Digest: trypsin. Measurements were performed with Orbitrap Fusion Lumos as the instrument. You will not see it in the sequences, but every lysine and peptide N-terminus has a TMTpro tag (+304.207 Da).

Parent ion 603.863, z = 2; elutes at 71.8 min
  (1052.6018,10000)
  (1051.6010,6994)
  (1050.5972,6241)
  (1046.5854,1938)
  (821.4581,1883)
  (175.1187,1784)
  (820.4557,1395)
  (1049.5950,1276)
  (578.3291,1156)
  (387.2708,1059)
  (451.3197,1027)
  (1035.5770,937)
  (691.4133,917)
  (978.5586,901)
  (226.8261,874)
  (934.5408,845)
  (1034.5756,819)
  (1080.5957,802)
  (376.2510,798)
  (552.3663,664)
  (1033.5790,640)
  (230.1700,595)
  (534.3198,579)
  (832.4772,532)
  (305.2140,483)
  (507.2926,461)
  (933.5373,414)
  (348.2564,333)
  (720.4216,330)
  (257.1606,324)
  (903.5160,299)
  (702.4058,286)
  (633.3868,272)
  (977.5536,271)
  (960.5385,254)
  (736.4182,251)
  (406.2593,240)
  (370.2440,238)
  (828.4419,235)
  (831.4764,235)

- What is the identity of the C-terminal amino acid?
  R, that is, arginine.

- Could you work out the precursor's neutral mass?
  From (m/z − 1.00728) × 2 we get 1205.711 Da.

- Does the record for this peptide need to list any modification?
  No, none to report.

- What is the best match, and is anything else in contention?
  AMALELVR [confident]

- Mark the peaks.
  175.1187 = y1, 820.4557 = b5, 578.3291 = b3, 387.2708 = y3, 691.4133 = b4, 376.2510 = b1, 305.2140 = whole tag, 507.2926 = b2, 933.5373 = b6, 348.2564 = a1, 257.1606 = y2-NH3, 370.2440 = y3-NH3, 831.4764 = y7